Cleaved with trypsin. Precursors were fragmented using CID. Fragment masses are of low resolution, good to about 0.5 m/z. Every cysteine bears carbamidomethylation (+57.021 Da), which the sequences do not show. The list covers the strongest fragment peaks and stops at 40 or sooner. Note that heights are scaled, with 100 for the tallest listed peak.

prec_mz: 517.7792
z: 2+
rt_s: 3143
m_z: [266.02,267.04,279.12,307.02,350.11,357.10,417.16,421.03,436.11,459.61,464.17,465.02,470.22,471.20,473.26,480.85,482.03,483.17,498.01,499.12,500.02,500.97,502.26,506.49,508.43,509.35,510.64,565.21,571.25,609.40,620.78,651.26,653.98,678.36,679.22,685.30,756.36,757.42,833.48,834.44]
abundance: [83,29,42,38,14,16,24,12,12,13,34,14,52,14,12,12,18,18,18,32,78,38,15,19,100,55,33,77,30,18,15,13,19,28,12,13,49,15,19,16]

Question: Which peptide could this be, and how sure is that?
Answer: VSAVLTNAPY (near certain, 99%)

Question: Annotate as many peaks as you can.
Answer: y2 (279.12) | y3 (350.11) | b4 (357.10) | y4 (464.17) | y4 isotope (465.02) | b5 (470.22) | b5 isotope (471.20) | parent-H2O++ (508.43) | y5 (565.21) | b6 (571.25) | y6 (678.36) | y6 isotope (679.22) | b7 (685.30) | b8 (756.36) | b8 isotope (757.42)

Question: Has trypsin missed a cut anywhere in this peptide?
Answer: No, none.

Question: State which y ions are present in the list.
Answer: y2, y3, y4, y5 and y6.

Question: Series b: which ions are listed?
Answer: b4, b5, b6, b7 and b8.

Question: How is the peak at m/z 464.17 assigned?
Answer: The signal at m/z 464.17 is annotated y4: the last 4 residues (NAPY), charge 1+.